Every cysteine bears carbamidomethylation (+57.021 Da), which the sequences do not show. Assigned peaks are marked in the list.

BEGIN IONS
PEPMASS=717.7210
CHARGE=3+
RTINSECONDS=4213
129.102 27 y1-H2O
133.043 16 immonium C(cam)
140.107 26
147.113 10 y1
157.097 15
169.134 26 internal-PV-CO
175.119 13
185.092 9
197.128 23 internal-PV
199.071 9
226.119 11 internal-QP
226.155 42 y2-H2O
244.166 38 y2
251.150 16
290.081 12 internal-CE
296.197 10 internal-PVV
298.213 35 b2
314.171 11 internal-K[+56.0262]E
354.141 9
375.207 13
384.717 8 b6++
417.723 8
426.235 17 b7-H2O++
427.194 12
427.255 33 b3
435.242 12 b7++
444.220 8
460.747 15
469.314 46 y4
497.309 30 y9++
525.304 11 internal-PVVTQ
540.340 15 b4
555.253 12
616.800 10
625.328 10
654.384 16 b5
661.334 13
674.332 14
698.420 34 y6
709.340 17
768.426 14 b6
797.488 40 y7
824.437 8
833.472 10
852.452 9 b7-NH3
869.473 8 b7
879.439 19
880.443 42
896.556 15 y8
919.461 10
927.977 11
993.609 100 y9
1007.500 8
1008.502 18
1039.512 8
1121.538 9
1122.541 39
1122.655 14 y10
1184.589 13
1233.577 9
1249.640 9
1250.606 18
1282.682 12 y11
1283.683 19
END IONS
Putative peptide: IK[+56.0262]ELNNTCEPVVTQPKPK
Match confidence: doubtful
Other candidates: nothing close
Observed mass: 2150.141 Da

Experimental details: Species in the dataset: Escherichia coli and Homo sapiens. Sample details: strain: A549; material: cells; treatment: no fixation; dose: 1 mM labeling reagent; time: 30 min labeling; medium: Ham's F-12K with 10% FBS. The digestion used trypsin. Fragment spectra were generated by HCD and measured on Orbitrap Eclipse.